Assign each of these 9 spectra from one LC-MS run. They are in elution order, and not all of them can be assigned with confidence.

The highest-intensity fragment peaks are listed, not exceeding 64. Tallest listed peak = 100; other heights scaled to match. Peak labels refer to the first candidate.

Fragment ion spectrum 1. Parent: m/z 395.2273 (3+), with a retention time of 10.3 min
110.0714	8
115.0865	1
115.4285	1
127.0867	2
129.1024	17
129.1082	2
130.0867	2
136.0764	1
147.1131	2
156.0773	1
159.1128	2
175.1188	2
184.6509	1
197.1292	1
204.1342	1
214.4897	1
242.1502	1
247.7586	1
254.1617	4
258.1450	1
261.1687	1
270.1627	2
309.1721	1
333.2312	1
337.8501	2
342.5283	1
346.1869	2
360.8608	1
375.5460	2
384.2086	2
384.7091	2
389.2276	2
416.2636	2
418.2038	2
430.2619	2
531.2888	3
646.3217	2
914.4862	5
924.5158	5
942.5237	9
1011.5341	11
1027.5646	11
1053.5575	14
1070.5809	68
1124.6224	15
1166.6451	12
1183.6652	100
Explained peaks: 1183.6652 -> prec+ | 1027.5646 -> y8+ | 924.5158 -> b7+ | 254.1617 -> b2+ | 531.2888 -> y4+ | 646.3217 -> y5+ | 384.7091 -> b6++ | 389.2276 -> prec-H2O+++ | 416.2636 -> y3+ | 242.1502 -> y2-H2O+ | 261.1687 -> b4-NH3++
Rank 1: RPKRDDRQL, probable, 90%
Molecular formula: C48H86N20O15
Mass error: +1.6 ppm
Share of listed intensity explained: 40%
Protein's organism: Homo sapiens
Observed mass: 1182.660 Da

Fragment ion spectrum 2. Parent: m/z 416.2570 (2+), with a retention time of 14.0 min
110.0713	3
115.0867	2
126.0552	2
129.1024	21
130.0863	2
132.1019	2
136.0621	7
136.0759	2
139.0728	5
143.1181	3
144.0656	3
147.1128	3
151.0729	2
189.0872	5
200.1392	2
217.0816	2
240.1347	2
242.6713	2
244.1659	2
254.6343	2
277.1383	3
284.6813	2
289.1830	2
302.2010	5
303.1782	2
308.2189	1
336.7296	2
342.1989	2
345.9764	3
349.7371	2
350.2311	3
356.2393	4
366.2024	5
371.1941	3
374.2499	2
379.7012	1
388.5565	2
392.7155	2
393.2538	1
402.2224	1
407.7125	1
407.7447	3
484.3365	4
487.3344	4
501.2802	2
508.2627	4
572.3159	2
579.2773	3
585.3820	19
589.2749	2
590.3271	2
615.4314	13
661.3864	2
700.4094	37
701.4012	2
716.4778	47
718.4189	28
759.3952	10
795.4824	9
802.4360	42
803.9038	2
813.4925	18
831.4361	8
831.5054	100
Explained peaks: 831.5054 -> prec+ | 716.4778 -> y6+ | 700.4094 -> b6+ | 615.4314 -> y5+ | 189.0872 -> a2+ | 484.3365 -> int. KRAK | 356.2393 -> int. KRA | 487.3344 -> y4+ | 407.7447 -> prec-NH3++ | 350.2311 -> y6-NH3++ | 572.3159 -> b5+ | 349.7371 -> y6-H2O++ | 132.1019 -> y1+ | 501.2802 -> b4+ | 217.0816 -> b2+ | 342.1989 -> b6-NH3++ | 308.2189 -> y5++
Rank 1: DTKRAKL, probable, 90%
Molecular formula: C35H66N12O11
Mass error: +2.5 ppm
Share of listed intensity explained: 48%
Observed mass: 830.499 Da

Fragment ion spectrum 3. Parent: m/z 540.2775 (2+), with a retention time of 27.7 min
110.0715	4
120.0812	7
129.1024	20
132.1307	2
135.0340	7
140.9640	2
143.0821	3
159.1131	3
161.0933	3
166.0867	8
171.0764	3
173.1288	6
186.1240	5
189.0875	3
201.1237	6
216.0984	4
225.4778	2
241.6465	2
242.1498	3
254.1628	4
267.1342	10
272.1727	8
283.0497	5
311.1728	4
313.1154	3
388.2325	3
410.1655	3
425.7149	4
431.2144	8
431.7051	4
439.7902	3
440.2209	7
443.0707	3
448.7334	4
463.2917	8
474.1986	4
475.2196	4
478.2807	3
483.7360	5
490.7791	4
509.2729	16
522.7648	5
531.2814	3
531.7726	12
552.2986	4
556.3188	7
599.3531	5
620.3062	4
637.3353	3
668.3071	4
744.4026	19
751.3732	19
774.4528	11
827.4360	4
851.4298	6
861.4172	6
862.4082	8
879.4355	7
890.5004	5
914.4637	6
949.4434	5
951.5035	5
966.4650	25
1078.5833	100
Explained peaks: 966.4650 -> y9+ | 751.3732 -> y7+ | 509.2729 -> y5+ | 267.1342 -> y2+ | 862.4082 -> y8-NH3+ | 166.0867 -> y1+ | 431.2144 -> y8-H2O++ | 440.2209 -> y8++ | 879.4355 -> y8+ | 120.0812 -> imm(F) | 201.1237 -> b2+ | 914.4637 -> b9+ | 861.4172 -> y8-H2O+ | 173.1288 -> a2+ | 483.7360 -> y9++ | 949.4434 -> y9-NH3+ | 620.3062 -> y6-NH3+ | 475.2196 -> y9-NH3++ | 448.7334 -> b9-H2O++ | 668.3071 -> b7-NH3+ | 431.7051 -> y8-NH3++ | 311.1728 -> b3-H2O+ | 637.3353 -> y6+
Rank 1: LSQNQGGKTF, secure, 99%
Molecular formula: C46H74N14O16
Mass error: -0.3 ppm
Share of listed intensity explained: 36%
Protein's organism: Homo sapiens
Observed mass: 1078.540 Da

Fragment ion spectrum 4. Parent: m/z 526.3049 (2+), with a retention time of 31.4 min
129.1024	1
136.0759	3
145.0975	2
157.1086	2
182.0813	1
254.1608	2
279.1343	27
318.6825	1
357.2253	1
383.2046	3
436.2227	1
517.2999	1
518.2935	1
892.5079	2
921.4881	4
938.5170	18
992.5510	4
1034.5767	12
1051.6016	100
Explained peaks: -
Rank 1: none found
Observed mass: 1050.595 Da

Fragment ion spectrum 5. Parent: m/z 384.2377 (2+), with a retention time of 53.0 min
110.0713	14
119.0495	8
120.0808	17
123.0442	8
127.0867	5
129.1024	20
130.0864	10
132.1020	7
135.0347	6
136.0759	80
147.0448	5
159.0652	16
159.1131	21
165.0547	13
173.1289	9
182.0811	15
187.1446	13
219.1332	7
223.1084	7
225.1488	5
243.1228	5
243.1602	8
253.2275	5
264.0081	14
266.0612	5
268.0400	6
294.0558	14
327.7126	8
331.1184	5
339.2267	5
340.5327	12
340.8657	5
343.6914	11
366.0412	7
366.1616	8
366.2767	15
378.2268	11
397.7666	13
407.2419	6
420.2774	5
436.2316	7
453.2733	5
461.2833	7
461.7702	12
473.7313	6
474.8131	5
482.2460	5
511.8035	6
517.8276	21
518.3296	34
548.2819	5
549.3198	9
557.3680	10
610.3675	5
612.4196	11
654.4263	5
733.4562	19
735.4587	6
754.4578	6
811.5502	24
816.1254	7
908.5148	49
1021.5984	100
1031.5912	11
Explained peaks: -
Rank 1: unassigned
Observed mass: 766.461 Da

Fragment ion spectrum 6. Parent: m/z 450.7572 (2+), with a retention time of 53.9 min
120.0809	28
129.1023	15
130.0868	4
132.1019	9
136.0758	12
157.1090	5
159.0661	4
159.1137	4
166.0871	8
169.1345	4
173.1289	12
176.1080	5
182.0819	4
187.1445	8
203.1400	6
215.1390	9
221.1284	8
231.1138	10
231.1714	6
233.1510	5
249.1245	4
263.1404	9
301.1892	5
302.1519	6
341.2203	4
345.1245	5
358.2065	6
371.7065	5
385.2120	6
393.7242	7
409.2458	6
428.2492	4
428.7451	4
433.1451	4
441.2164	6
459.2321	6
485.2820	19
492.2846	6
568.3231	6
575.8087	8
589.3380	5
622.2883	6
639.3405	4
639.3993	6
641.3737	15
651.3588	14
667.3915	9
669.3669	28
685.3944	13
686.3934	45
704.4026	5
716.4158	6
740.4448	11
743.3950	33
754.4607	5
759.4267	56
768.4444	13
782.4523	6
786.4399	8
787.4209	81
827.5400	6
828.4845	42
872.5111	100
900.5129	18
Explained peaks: -
Rank 1: not identified
Observed mass: 899.500 Da

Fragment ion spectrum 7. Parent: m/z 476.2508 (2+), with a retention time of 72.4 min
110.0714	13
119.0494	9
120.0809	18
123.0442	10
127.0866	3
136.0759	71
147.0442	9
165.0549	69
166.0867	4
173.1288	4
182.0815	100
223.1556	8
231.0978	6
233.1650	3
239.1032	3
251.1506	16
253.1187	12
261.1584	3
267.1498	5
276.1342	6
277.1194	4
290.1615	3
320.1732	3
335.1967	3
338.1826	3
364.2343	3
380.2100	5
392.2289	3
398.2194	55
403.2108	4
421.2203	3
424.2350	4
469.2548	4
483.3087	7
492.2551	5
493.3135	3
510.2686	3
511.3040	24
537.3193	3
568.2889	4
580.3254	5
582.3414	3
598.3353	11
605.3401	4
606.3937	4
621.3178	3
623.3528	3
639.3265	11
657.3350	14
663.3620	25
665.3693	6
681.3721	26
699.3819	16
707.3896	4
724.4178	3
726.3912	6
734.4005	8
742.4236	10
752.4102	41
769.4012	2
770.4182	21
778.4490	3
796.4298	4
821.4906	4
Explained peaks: 182.0815 -> y1+ | 136.0759 -> imm(Y) | 398.2194 -> b3+ | 752.4102 -> b7-H2O+ | 681.3721 -> b6-H2O+ | 511.3040 -> b4+ | 770.4182 -> b7+ | 120.0809 -> imm(F) | 699.3819 -> b6+ | 251.1506 -> int. IH | 110.0714 -> imm(H) | 253.1187 -> y2+ | 598.3353 -> b5+ | 742.4236 -> a7+ | 223.1556 -> int. IH-CO | 483.3087 -> a4+ | 580.3254 -> b5-H2O+ | 380.2100 -> b3-H2O+ | 338.1826 -> int. HIS | 320.1732 -> int. HIS-H2O | 233.1650 -> a2+ | 364.2343 -> int. IHI | 261.1584 -> b2+
Rank 1: FIHISTAY, probable, 95%
Molecular formula: C46H66N10O12
Mass error: +0.9 ppm
Share of listed intensity explained: 63%
Protein's organism: Homo sapiens
Observed mass: 950.487 Da

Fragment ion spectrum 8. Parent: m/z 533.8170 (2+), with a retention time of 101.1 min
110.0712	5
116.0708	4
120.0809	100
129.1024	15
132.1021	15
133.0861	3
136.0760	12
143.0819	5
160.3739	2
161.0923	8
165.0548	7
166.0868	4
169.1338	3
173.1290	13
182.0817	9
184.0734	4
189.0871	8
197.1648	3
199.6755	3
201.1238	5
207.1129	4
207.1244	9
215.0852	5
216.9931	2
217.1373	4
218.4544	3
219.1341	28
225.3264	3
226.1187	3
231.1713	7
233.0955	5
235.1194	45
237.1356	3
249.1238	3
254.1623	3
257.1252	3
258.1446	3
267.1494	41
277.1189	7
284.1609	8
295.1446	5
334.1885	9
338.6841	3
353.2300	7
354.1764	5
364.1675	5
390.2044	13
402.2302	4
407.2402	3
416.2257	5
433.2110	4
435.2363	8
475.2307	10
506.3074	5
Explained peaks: -
Rank 1: no reliable match
Observed mass: 1065.619 Da

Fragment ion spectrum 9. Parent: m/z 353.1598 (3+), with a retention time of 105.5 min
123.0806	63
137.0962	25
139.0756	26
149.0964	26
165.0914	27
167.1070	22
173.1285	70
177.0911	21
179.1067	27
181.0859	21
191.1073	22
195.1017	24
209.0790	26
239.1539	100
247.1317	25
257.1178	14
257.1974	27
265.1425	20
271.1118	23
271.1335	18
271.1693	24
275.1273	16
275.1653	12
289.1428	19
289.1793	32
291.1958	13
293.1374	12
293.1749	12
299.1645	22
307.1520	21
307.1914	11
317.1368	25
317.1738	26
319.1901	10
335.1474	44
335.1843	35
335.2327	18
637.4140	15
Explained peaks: -
Rank 1: not identified
Observed mass: 1056.458 Da

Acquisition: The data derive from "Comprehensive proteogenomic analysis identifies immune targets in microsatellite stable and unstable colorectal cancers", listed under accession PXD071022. Sample species: Homo sapiens. Recorded for this sample: material: primary tumor tissue (colon); clinical group: colorectal adenocarcinoma; extract: HLA class I peptides (W6/32 immunoprecipitation). Digestion protocol: none (no protease). Instrument = Orbitrap Ascend.